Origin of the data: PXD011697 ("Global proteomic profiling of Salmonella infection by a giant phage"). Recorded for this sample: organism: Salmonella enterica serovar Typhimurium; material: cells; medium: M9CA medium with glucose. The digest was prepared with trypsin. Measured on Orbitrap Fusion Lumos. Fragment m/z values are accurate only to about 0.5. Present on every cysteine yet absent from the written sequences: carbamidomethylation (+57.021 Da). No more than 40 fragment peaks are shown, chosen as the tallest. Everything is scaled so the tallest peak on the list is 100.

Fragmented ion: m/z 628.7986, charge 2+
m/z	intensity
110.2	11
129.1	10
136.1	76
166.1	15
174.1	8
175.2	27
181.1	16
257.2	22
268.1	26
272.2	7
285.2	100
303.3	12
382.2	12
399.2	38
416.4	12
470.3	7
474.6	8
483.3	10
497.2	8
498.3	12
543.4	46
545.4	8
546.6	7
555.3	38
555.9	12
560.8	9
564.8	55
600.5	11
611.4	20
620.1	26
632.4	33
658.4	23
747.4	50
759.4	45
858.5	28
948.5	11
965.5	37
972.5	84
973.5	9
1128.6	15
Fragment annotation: 129.1 b2 | 136.1 imm Y | 175.2 y1 | 285.2 y2-H2O | 303.3 y2 | 416.4 y3 | 483.3 y7++ | 545.4 y4 | 555.9 y8-H2O++ | 564.8 y8++ | 600.5 y9++ | 620.1 precursor-H2O++ | 632.4 y5 | 747.4 y6 | 948.5 y7-NH3 | 965.5 y7 | 1128.6 y8
Call: GAYW(+31.99)DSEIKR (90%)
PTMs: dioxidation on W4
Calculated monoisotopic mass: 1255.5833 Da
Intensity explained: 50%
Backbone bonds with an ion: 9 of 9
Order not fixed by the main ion series: none